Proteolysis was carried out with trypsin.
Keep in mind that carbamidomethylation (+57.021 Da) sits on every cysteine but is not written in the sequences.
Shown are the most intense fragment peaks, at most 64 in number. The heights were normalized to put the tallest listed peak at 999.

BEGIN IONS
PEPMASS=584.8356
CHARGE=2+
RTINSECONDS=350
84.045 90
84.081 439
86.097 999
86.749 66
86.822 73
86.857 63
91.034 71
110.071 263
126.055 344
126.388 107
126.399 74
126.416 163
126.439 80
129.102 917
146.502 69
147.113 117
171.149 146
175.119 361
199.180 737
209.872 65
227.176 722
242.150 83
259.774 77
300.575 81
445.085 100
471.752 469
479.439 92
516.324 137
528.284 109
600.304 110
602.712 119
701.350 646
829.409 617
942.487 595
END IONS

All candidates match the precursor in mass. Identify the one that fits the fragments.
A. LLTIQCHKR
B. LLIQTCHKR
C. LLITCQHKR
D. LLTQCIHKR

B
Matched b and y ion counts: 6 for A, 8 for B, 6 for C and 5 for D.

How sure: very strong
Annotated peaks: 86.097 is imm(L/I) | 199.180 is a2 | 227.176 is b2 | 701.350 is y5 | 829.409 is y6 | 942.487 is y7 | 471.752 is y7++ | 84.081 is imm(K-NH3) | 175.119 is y1 | 110.071 is imm(H) | 600.304 is y4 | 528.284 is y8++ | 84.045 is imm(Q-NH3) | 242.150 is IQ internal